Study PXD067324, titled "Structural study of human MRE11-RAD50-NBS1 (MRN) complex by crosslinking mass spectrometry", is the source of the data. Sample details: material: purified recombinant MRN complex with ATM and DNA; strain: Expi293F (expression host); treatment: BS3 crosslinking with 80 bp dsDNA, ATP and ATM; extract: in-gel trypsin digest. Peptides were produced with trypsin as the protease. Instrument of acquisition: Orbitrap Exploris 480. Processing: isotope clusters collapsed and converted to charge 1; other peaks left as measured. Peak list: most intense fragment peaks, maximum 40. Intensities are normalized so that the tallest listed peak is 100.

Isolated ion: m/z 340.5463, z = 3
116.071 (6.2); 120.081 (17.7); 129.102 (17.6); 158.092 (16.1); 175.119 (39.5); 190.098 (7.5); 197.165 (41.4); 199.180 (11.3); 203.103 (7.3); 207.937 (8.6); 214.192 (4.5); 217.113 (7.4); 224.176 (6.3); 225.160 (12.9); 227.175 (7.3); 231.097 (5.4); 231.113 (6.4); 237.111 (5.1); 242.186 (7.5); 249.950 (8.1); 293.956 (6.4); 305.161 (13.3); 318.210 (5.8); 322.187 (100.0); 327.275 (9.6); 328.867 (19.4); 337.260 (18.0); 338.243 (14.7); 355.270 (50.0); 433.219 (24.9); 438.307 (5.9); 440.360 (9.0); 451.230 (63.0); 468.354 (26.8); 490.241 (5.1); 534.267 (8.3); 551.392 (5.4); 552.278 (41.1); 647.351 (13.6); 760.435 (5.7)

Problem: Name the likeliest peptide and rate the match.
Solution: KLLLTEFR [0.99]

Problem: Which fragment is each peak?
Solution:
322.187 y2
451.230 y3
355.270 b3
552.278 y4
175.119 y1
468.354 b4
433.219 y3-H2O
337.260 b3-H2O
120.081 Imm-F
158.092 y1-NH3
338.243 b3-NH3
647.351 y5-H2O
305.161 y2-NH3
225.160 b2-NH3
199.180 LL-CO internal
327.275 a3
440.360 a4
534.267 y4-H2O
242.186 b2
217.113 y3-H2O^2
203.103 TE-CO internal
227.175 LL internal
224.176 b2-H2O
760.435 y6-H2O
551.392 b5-H2O
231.097 TE internal
214.192 a2

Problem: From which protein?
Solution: Nibrin (NBN, O60934), residues 653 to 660.

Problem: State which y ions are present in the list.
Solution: y1, y2, y3 and y4.

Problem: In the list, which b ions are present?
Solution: b2, b3 and b4.